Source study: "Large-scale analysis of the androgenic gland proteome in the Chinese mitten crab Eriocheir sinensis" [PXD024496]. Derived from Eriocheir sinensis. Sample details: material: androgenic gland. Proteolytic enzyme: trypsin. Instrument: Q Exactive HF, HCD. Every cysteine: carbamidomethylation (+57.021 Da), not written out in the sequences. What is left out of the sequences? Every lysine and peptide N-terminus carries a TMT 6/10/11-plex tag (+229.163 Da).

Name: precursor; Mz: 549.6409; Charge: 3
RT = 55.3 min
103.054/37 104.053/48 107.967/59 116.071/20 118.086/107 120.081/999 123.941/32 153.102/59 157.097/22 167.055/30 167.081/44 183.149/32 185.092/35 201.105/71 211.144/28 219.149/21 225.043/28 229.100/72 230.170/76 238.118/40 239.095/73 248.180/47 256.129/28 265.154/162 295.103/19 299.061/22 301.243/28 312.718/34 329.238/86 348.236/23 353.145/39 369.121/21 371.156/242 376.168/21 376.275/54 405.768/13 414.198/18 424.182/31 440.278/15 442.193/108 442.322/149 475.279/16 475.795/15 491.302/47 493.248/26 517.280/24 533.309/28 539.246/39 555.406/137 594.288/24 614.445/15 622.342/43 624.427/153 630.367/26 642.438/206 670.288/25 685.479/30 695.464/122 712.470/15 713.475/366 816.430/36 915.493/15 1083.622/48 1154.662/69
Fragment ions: y1 (118.086); y2 (265.154); y4 (493.248); b1 (329.238); b2 (442.322); b3 (555.406); b4 (642.438); b5 (713.475); b9 (1083.622); b10 (1154.662); b4-H2O (624.427); b5-H2O (695.464); a1 (301.243); a4 (614.445); a5 (685.479); internal-PS-CO (157.097); internal-PS-H2O (167.081); internal-PS (185.092); internal-PM-CO (201.105); internal-PM (229.100); internal-SAP-H2O (238.118); internal-SAP (256.129); internal-PSAD (371.156); internal-PMF (376.168); internal-PSADA (442.193); internal-PSADAP (539.246); immonium M (104.053); immonium F (120.081); cleaved tag (230.170)
Proposed peptides:
* VIISAPSADAPMFV (0.99)
PTMs: only the fixed ones
Formula: C73[13C]4H124N15[15N]O21S
Precursor error: +3.4 ppm
Bond coverage: 9 of 13
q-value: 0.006
Neutral mass: 1645.901 Da